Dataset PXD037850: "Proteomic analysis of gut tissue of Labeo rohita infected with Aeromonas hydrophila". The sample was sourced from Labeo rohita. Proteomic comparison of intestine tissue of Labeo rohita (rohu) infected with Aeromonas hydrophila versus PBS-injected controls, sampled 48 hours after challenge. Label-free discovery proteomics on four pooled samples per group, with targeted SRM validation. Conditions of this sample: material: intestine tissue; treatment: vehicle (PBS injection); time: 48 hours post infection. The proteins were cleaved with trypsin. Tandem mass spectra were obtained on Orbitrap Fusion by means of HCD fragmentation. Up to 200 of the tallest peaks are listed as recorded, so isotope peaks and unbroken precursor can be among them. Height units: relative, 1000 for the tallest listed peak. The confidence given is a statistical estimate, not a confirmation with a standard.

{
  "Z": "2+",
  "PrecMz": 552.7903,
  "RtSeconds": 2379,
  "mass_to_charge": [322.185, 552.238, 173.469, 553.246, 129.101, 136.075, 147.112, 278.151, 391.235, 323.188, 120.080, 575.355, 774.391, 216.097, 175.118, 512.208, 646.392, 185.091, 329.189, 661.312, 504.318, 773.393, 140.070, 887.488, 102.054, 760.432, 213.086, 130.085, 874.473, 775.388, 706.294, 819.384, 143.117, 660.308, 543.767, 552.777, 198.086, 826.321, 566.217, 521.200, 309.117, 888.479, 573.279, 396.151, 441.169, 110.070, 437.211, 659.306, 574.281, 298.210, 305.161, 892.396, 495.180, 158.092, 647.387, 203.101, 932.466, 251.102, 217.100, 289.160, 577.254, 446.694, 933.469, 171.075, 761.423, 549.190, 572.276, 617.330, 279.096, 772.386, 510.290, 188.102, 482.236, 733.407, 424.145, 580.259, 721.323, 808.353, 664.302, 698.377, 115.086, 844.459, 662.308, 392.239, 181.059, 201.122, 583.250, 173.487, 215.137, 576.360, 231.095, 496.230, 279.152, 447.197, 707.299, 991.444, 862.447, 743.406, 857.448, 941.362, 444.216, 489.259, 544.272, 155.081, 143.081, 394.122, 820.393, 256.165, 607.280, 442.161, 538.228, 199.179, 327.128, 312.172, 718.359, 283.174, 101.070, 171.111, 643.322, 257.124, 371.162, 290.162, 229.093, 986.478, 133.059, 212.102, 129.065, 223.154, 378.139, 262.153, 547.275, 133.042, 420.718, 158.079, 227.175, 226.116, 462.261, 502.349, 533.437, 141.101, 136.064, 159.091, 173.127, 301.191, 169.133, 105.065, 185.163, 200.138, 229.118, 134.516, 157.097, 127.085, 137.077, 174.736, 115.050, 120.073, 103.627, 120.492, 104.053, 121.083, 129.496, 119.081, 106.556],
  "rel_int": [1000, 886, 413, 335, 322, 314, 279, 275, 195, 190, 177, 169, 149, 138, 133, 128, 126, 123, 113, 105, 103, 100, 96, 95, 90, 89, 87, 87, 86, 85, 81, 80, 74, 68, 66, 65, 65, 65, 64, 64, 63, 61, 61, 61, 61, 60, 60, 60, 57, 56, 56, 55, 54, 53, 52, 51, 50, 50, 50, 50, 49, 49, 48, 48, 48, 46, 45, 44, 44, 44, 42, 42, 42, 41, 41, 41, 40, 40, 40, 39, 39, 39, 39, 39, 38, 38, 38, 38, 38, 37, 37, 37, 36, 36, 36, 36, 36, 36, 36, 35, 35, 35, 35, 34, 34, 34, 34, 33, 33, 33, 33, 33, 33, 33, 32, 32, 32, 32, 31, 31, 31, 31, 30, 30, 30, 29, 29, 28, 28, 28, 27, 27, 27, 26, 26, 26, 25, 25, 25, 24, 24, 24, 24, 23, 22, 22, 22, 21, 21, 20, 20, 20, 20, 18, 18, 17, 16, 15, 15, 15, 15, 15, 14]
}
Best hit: ETNNAAIIMK
Est. probability: 0.95
Close rivals: nothing close
Theoretical neutral mass: 1103.5645 Da; Bonds covered: 8 of 9; Stretches of unproven order: E1-T2
Peak identities:
147.112: y1 +K
278.151: y2 +M
391.235: y3 +I
504.318: y4 +I
575.355: y5 +A
646.392: y6 +A
760.432: y7 +N
874.473: y8 +N
231.095: b2 +ET
129.101: y1-H2O
130.085: y1-NH3
743.406: y7-NH3
857.448: y8-NH3
213.086: b2-H2O
327.128: b3-H2O
441.169: b4-H2O
512.208: b5-H2O
102.054: a1
203.101: a2
256.165: internal AAI
257.124: internal NAA
298.210: internal AII
371.162: internal NNAA
104.053: imm. M
279.152: y2 iso1
392.239: y3 iso1
576.360: y5 iso1